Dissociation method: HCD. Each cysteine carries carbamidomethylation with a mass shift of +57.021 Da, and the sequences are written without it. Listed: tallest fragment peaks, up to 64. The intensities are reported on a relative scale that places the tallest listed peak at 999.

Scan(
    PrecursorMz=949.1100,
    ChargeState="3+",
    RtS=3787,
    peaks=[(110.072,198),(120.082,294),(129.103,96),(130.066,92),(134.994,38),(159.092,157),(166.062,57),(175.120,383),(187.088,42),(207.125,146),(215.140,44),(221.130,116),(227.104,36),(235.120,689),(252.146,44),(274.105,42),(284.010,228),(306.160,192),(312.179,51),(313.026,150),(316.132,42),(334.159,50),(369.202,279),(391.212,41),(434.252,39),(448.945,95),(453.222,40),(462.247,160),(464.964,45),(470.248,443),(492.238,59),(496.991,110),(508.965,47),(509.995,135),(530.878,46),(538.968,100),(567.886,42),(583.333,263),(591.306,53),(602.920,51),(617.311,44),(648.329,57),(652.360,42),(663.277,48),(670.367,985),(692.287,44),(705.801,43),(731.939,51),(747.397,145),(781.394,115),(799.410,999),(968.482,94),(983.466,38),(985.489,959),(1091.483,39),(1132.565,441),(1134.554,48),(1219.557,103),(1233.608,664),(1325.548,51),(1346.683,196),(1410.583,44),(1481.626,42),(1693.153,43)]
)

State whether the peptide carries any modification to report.
Yes, namely oxidation on M7.

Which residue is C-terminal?
R, that is, arginine.

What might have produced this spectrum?
VPHAWVM(+15.99)TCGTDGAITFWESLTGHR - 90%

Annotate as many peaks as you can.
y7 (799.410), y6 (670.367), y8 (985.489), int PH (235.120), y10 (1233.608), y4 (470.248), y9 (1132.565), y1 (175.120), Imm-F (120.082), y3 (369.202), y5 (583.333), Imm-H (110.072), y11 (1346.683), int PHA (306.160), Imm-W (159.092), int PH-CO (207.125), y7-H2O (781.394), int PHAW (492.238), b5 (591.306), y2 (312.179), int FW (334.159), y10²⁺ (617.311), int IT (215.140), b13-H2O²⁺ (705.801), int GTD (274.105), y6-H2O (652.360), b14-H2O (1481.626), int WE (316.132), y4-NH3 (453.222)

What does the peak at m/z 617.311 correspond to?
The peak at m/z 617.311 is y10²⁺: the last 10 residues (TFWESLTGHR), charge 2+.

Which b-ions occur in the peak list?
b5.